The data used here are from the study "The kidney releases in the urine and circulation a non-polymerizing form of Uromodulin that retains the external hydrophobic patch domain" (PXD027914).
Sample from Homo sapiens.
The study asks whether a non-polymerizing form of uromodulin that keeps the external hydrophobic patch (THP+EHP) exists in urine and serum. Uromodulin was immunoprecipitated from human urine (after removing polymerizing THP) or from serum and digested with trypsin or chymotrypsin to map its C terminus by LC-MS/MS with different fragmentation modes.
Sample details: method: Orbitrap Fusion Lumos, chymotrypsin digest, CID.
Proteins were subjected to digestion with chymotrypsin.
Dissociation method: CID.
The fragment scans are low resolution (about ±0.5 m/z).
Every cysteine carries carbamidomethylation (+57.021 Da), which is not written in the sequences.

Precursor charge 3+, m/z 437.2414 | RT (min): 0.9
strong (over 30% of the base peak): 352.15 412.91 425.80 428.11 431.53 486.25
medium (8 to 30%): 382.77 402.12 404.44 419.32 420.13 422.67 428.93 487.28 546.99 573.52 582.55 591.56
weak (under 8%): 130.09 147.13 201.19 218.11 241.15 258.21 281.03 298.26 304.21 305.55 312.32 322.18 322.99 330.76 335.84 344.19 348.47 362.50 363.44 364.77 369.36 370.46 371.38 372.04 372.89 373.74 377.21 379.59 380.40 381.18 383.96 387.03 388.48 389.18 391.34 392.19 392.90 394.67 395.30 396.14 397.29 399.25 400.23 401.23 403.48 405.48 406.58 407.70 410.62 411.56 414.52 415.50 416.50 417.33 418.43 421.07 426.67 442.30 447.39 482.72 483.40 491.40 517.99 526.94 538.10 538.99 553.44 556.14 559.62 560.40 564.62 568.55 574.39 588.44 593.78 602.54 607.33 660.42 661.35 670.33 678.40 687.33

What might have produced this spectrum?
TRLDHNRAKAQ (prob. 99%)

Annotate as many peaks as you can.
147.13 (y1), 218.11 (y2), 371.38 (b3), 412.91 (y7(2+)), 417.33 (y4), 418.43 (y4 isotope), 431.53 (precursor-18(3+)), 486.25 (b4), 487.28 (b4 isotope), 546.99 (b9(2+)), 573.52 (y5 or b10-18(2+)), 582.55 (b10(2+))

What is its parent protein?
Malate dehydrogenase, cytoplasmic (MDH1, P40925), residues 156 to 166.